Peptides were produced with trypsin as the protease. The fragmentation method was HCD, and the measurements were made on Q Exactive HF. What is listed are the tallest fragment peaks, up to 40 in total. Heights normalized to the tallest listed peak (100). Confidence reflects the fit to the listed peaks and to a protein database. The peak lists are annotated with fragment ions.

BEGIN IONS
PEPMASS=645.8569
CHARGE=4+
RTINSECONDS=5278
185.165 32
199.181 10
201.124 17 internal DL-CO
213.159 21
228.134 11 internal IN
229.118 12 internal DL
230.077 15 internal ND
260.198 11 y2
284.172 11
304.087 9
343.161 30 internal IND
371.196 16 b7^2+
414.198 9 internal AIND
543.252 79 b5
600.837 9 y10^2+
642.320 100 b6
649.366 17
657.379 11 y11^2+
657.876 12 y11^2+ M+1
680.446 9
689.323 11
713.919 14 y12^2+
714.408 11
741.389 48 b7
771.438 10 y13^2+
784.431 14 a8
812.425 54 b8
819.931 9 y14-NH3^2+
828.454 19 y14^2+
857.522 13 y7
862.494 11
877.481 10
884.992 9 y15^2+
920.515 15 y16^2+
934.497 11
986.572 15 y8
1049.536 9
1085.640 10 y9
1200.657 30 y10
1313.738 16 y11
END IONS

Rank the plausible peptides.
RGDVDVVAINDLLDVEHLAYLLK
Assignment confidence: very strong

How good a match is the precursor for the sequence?
Against the calculated m/z of 645.8563, the error is +1.0 ppm.

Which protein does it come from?
Glyceraldehyde-3-phosphate dehydrogenase (SAMN05192540_2524, A0A1H4QAN6, Maribacter dokdonensis), residues 25 to 47 (not unique: other genes encoding it, 2).

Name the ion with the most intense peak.
The identity of the m/z 642.320 peak is b6: the first 6 residues (RGDVDV), charge 1+.

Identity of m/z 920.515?
The peak at m/z 920.515 is y16^2+: the last 16 residues (AINDLLDVEHLAYLLK), charge 2+.